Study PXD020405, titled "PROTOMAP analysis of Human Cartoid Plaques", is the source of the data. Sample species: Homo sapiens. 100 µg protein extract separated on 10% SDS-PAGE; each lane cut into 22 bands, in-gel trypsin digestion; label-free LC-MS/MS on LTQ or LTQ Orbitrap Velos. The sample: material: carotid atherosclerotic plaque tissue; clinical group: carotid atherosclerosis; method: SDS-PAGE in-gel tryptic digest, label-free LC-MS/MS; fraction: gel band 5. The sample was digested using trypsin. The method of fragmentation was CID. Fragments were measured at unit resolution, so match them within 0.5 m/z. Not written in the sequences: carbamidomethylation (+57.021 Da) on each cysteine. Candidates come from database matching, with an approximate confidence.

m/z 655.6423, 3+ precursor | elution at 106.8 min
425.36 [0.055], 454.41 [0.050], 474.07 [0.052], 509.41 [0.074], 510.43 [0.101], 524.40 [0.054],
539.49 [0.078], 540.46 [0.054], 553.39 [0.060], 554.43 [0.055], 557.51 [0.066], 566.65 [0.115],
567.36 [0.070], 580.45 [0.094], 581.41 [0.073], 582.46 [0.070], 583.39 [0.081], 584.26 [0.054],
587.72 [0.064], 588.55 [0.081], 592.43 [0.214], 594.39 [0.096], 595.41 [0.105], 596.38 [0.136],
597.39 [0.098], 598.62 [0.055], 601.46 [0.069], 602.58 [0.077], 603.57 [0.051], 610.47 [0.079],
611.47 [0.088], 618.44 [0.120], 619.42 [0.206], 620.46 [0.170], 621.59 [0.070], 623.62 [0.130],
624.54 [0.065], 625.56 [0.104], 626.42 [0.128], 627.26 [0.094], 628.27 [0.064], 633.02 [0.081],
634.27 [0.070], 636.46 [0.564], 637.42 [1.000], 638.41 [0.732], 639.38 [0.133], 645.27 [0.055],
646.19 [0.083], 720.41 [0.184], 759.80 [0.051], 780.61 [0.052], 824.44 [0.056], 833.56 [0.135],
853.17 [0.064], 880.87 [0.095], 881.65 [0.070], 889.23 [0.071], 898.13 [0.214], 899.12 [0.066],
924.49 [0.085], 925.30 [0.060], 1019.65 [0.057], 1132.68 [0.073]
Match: AVEN[Deamidated]GSEALM[Oxidation]ILDDQTNK
P(correct): 0.55
Explained peaks:
- 898.13: y16++
- 720.41: y6+
- 833.56: y15++ or y7+
- 623.62: b12++
- 566.65: b11++
- 510.43: b10++
- 1132.68: b11+